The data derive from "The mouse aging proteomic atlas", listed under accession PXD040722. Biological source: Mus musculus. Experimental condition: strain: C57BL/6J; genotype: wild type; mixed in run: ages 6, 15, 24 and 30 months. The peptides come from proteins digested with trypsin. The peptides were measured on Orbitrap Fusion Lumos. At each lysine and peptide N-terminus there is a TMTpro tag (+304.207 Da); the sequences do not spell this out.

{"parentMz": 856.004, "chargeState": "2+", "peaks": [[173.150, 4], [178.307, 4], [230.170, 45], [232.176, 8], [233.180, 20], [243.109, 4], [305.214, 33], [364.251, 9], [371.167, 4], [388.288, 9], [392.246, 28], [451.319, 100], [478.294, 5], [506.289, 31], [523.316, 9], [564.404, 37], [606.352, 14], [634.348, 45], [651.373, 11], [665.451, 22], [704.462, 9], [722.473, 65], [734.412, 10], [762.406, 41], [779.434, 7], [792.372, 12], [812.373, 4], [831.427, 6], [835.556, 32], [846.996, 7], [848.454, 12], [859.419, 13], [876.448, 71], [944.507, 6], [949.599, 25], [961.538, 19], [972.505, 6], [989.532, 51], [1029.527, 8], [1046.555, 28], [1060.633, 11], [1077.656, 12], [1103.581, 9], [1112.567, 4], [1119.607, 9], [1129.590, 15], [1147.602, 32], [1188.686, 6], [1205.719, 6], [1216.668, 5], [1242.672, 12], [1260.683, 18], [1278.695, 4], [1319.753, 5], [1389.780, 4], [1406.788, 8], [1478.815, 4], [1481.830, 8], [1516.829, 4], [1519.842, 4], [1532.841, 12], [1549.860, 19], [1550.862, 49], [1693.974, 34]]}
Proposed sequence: SNQQNLGTIK 0.99
Mods: only the fixed ones
Bonds covered: 9 of 9
Protein match: Ribonucleoside-diphosphate reductase large subunit (Rrm1, P07742)
Residues: 415-424
Organism: Mus musculus
Observed mass: 1709.993 Da
Marked peaks: 451.319 (y1); 876.448 (b5); 722.473 (y4); 989.532 (b6); 634.348 (b3); 762.406 (b4); 564.404 (y2); 305.214 (tag ion); 835.556 (y5); 1147.602 (b8); 506.289 (b2); 392.246 (b1); 1046.555 (b7); 949.599 (y6); 665.451 (y3); 961.538 (a6); 1260.683 (b9); 1129.590 (b8-H2O); 606.352 (a3); 859.419 (b5-NH3); 1242.672 (b9-H2O); 848.454 (a5); 1077.656 (y7); 1060.633 (y7-NH3); 651.373 (y9-H2O²⁺); 734.412 (a4); 1119.607 (a8); 704.462 (y4-H2O); 364.251 (a1); 1029.527 (b7-NH3); 846.996 (parent-H2O²⁺); 972.505 (b6-NH3); 1188.686 (y8-NH3); 1205.719 (y8); 478.294 (a2); 1319.753 (y9); 371.167 (int(NQQ)); 243.109 (int(NQ))